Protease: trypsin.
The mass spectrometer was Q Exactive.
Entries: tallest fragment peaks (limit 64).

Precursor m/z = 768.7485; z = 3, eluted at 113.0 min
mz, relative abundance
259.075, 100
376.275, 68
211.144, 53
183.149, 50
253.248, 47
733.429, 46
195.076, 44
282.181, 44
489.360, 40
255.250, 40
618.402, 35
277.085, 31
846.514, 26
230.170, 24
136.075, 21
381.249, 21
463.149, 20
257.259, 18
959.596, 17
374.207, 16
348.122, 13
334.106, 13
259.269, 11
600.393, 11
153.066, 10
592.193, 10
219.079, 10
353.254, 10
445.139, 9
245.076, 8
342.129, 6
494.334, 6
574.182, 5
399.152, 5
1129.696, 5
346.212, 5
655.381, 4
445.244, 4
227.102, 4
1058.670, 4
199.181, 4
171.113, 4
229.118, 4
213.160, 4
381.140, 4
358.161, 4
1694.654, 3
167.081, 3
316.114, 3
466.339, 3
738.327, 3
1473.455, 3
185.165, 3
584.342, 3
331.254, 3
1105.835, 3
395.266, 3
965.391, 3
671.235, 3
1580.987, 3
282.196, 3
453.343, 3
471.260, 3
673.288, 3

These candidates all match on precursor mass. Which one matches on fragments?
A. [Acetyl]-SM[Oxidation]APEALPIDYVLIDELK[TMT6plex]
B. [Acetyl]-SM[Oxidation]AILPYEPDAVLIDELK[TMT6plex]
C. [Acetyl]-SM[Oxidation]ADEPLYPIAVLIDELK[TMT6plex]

It is C, [Acetyl]-SM[Oxidation]ADEPLYPIAVLIDELK[TMT6plex].

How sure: 99%
Fragment annotation: 136.075: Y immonium; 171.113: AV internal; 183.149: PL-CO internal; 185.165: VL-CO internal; 211.144: PL internal; 213.160: VL internal; 219.079: M[Oxidation]A internal; 227.102: EP internal; 229.118: ID internal; 230.170: tag ion; 245.076: DE internal; 259.075: b2-H2O+; 277.085: b2+; 282.181: PIA internal; 316.114: ADE internal; 334.106: M[Oxidation]AD internal; 342.129: DEP internal; 348.122: b3+; 358.161: IDE internal; 374.207: PLY internal; 376.275: y1+; 381.249: PIAV internal; 399.152: b4-CH4SO+; 445.139: b4-H2O+; 445.244: YPIA internal; 463.149: b4+; 471.260: PLYP internal; 489.360: y2+; 494.334: PIAVL internal; 574.182: b5-H2O+; 584.342: PLYPI internal; 592.193: b5+; 600.393: y3-H2O+; 618.402: y3+; 655.381: PLYPIA internal; 671.235: b6-H2O+; 733.429: y4+; 738.327: b7-CH4SO+; 846.514: y5+; 959.596: y6+; 965.391: b8+; 1058.670: y7+; 1129.696: y8+